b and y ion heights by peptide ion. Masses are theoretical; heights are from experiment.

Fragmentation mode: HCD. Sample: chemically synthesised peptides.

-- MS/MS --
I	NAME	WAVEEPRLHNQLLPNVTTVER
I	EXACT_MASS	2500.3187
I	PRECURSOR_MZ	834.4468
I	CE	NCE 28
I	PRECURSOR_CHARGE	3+
mz          norm. int.  Ion
175.119     74          y1
258.124     306         b2
357.192     69          b3
458.248     208         y8^2
486.235     42          b4
514.790     25          y9^2
605.325     61          y5
615.277     38          b5
616.812     79          b10^2
680.841     365         b11^2
704.394     47          y6
737.383     475         b12^2
793.926     322         b13^2
818.437     73          y7
915.489     1000        y8
944.032     262         y16^2
1008.553    82          y17^2
1028.573    187         y9
1073.074    252         y18^2
1118.574    42          b9
1122.608    357         y19^2
1141.658    62          y10
1158.127    124         y20^2

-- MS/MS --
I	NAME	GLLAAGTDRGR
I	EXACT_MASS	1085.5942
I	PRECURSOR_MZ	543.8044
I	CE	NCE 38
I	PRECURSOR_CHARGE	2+
mz          norm. int.  Ion
171.113     601         b2
175.119     162         y1
232.140     391         y2
284.197     1000        b3
302.662     14          y5^2
331.172     141         y6^2
355.234     236         b4
366.691     184         y7^2
388.242     582         y3
402.210     419         y8^2
426.271     53          b5
458.752     744         y9^2
515.294     132         y10^2
661.338     196         y6
699.367     26          b8
732.375     285         y7
803.412     323         y8
855.468     30          b9
912.490     28          b10
916.496     102         y9

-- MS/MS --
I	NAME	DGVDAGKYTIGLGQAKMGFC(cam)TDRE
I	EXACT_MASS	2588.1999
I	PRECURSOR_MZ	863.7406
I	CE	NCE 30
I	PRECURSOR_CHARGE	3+
mz          norm. int.  Ion
148.060     121         y1
173.056     113         b2
272.124     419         b3
304.162     340         y2
387.151     342         b4
458.188     136         b5
520.236     91          y4
572.250     285         y9^2
607.768     161         y10^2
680.267     159         y5
700.308     306         y12^2
723.865     76          b15^2
785.361     432         y14^2
787.912     959         b16^2
827.335     82          y6
841.903     297         y15^2
853.433     127         b17^2
884.357     1000        y7
892.427     506         y16^2
907.416     140         b9
973.959     691         y17^2
1015.397    861         y8
1020.500    212         b10
1038.006    224         y18^2
1066.517    573         y19^2
1102.035    260         y20^2
1143.492    295         y9
1159.549    342         y21^2
1214.529    209         y10
1399.609    135         y12

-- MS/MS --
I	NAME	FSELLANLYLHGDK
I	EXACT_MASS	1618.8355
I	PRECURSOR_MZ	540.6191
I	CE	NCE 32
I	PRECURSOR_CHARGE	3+
mz          norm. int.  Ion
147.113     469         y1
235.108     659         b2
262.140     53          y2
319.161     541         y3
364.150     340         b3
366.687     86          y6^2
423.229     127         y7^2
456.220     762         y4
477.234     215         b4
480.251     290         y8^2
515.769     567         y9^2
569.304     652         y5
572.311     748         y10^2
590.318     94          b5
628.854     352         y11^2
661.356     78          b6
693.375     216         y12^2
732.367     1000        y6
736.891     413         y13^2
845.452     410         y7
959.495     613         y8
1030.532    940         y9
1143.616    264         y10

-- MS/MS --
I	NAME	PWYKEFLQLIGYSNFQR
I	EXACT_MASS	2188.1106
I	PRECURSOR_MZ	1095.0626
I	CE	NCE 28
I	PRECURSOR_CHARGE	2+
mz          norm. int.  Ion
175.119     140         y1
284.139     475         b2
447.203     277         b3
575.298     158         b4
651.321     207         y5
704.340     282         b5
814.384     194         y6
851.409     135         b6
871.406     1000        y7
964.493     293         b7
984.490     500         y8
1092.551    260         b8
1097.574    394         y9
1205.635    268         b9
1225.632    586         y10
1318.719    291         b10
1338.716    333         y11
1485.785    352         y12
1614.828    343         y13
1742.922    123         y14
1905.986    122         y15

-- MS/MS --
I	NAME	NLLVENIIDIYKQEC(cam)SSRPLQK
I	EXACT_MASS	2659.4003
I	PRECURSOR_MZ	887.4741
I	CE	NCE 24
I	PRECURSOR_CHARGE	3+
mz          norm. int.  Ion
147.113     30          y1
228.134     383         b2
341.218     539         b3
440.287     150         b4
485.308     29          y4
488.256     14          y8^2
569.329     49          b5
616.806     13          y10^2
680.854     24          y11^2
683.372     18          b6
762.385     50          y12^2
796.456     55          b7
818.927     68          y13^2
843.459     14          b14^2
876.441     105         y14^2
909.540     13          b8
932.983     271         y15^2
975.504     30          y8
989.525     104         y16^2
1046.546    270         y17^2
1088.557    31          b18^2
1104.547    14          y9
1111.068    789         y18^2
1160.602    1000        y19^2
1193.625    18          b20^2
1217.144    731         y20^2
1232.605    22          y10
1523.763    12          y12

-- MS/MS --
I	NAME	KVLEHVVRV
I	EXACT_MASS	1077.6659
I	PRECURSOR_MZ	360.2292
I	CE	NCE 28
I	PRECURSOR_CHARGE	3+
mz          norm. int.  Ion
228.171     14          b2
236.666     28          y4^2
274.187     274         y2
304.182     67          b5^2
305.195     799         y5^2
341.255     15          b3
353.716     3           b6^2
369.716     273         y6^2
373.256     1000        y3
403.250     7           b7^2
426.259     867         y7^2
470.297     63          b4
472.324     912         y4
475.793     708         y8^2
607.356     86          b5
609.383     408         y5
738.426     364         y6
851.510     67          y7

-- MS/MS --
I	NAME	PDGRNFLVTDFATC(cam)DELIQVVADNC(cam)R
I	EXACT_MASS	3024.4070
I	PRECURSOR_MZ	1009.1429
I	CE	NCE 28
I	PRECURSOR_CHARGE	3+
mz          norm. int.  Ion
175.119     187         y1
449.193     166         y3
558.278     156         b10^2
564.219     245         y4
631.812     110         b11^2
635.257     576         y5
734.325     740         y6
800.405     147         b7
833.393     623         y7
899.473     378         b8
919.904     438         b16^2
961.452     1000        y8
976.446     327         b17^2
1000.521    432         b9
1032.988    137         b18^2
1074.536    498         y9
1097.018    276         b19^2
1115.548    209         b10
1187.620    206         y10
1316.663    199         y11
1333.654    153         b12